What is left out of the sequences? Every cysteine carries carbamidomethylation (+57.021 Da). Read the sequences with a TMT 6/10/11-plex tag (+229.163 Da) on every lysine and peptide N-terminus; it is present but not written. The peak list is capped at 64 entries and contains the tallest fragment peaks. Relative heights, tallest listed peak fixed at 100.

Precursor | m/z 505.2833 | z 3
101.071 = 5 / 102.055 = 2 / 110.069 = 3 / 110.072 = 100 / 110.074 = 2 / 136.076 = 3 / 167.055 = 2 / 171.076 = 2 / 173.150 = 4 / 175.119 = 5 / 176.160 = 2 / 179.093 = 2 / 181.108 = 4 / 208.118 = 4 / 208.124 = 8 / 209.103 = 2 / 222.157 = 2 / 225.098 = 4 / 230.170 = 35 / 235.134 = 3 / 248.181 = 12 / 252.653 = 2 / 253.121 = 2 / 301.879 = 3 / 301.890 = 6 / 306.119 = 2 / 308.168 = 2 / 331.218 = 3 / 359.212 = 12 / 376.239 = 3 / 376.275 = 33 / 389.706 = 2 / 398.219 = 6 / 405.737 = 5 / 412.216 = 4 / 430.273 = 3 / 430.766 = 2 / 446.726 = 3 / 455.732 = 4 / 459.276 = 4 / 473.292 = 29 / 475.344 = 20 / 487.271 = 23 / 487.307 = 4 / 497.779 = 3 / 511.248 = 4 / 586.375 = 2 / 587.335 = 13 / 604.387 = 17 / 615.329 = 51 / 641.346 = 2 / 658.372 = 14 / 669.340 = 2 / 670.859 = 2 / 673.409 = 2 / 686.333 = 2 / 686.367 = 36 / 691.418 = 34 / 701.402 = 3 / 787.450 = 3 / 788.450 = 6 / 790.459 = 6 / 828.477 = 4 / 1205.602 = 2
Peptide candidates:
1) EQQAHSEVK, 0.99
Mods: only the fixed ones | Formula: C59[13C]8H110N16[15N]2O21 | Mass error: -1.4 ppm | Cleavages seen: 8 of 8 | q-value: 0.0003 | Stretches of unproven order: none
Fragment annotation: {"101.071": "Imm-Q", "102.055": "Imm-E", "110.072": "Imm-H", "181.108": "int(AH-CO)", "209.103": "int(AH)", "225.098": "int(HS)", "230.170": "cleaved tag", "331.218": "a1", "359.212": "b1", "376.275": "y1", "405.737": "y5-H2O^2", "412.216": "b5^2", "446.726": "b6-H2O^2", "455.732": "b6^2", "459.276": "a2", "475.344": "y2", "487.271": "b2", "511.248": "b7-H2O^2", "586.375": "y3-H2O", "587.335": "a3", "604.387": "y3", "615.329": "b3", "658.372": "a4", "669.340": "b4-NH3", "673.409": "y4-H2O", "686.367": "b4", "691.418": "y4", "828.477": "y5"}

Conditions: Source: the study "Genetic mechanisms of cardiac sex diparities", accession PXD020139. The origin of the sample is Mus musculus. Sample conditions: material: heart; mixed conditions: sexes and strains or genotypes in one TMT set; fraction: 3. Digestion enzyme: trypsin. These are HCD spectra acquired on Q Exactive HF.